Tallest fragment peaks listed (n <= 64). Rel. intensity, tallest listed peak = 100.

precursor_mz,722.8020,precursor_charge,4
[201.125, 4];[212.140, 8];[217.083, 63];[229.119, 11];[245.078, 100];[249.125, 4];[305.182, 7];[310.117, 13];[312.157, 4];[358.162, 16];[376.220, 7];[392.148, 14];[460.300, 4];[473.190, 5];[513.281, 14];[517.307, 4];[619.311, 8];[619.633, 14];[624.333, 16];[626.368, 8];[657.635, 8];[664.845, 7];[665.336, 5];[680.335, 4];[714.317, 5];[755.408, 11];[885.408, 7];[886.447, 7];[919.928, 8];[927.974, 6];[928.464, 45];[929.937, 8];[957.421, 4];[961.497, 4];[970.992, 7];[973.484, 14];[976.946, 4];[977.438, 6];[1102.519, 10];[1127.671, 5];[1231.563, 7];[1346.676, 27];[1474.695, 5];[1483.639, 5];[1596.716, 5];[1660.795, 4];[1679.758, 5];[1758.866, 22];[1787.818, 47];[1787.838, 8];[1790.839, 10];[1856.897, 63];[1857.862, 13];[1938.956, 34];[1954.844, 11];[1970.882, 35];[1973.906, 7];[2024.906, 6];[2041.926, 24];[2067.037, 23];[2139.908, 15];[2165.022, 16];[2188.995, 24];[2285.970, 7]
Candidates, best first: {"DEIDEFANS(+79.97)PSEDKEESMEIHATGK": "80%", "DEIDEFANSPS(+79.97)EDKEESMEIHATGK": "20%"}
The peaks do not settle the modification site.
Species: Homo sapiens; Neutral mass: 2887.179 Da
Ion assignments for the leading candidate:
[201.125, 4] int. ID-CO;[212.140, 8] n/a;[217.083, 63] a2+;[229.119, 11] int. ID;[245.078, 100] b2+;[249.125, 4] n/a;[305.182, 7] y3+;[310.117, 13] n/a;[312.157, 4] n/a;[358.162, 16] b3+;[376.220, 7] y4+;[392.148, 14] int. DEF;[460.300, 4] n/a;[473.190, 5] b4+;[513.281, 14] y5+;[517.307, 4] n/a;[619.311, 8] n/a;[619.633, 14] n/a;[624.333, 16] n/a;[626.368, 8] y6+;[657.635, 8] n/a;[664.845, 7] n/a;[665.336, 5] n/a;[680.335, 4] y12++;[714.317, 5] n/a;[755.408, 11] y7+;[885.408, 7] y16-H2O++;[886.447, 7] y8+;[919.928, 8] n/a;[927.974, 6] n/a;[928.464, 45] n/a;[929.937, 8] n/a;[957.421, 4] n/a;[961.497, 4] n/a;[970.992, 7] n/a;[973.484, 14] y9+;[976.946, 4] n/a;[977.438, 6] n/a;[1102.519, 10] y10+;[1127.671, 5] n/a;[1231.563, 7] y11+;[1346.676, 27] n/a;[1474.695, 5] y13+;[1483.639, 5] n/a;[1596.716, 5] n/a;[1660.795, 4] n/a;[1679.758, 5] n/a;[1758.866, 22] n/a;[1787.818, 47] y16+;[1787.838, 8] n/a;[1790.839, 10] n/a;[1856.897, 63] n/a;[1857.862, 13] n/a;[1938.956, 34] n/a;[1954.844, 11] n/a;[1970.882, 35] y18-H3PO4+;[1973.906, 7] n/a;[2024.906, 6] n/a;[2041.926, 24] y19-H3PO4+;[2067.037, 23] n/a;[2139.908, 15] y19+;[2165.022, 16] n/a;[2188.995, 24] y20-H3PO4+;[2285.970, 7] n/a

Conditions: Organism of origin: Homo sapiens. Proteolytic enzyme: trypsin. MS/MS acquired on Q Exactive HF-X. These are deconvoluted peaks, so an ion of higher charge, the precursor included, can appear at its 1+ m/z.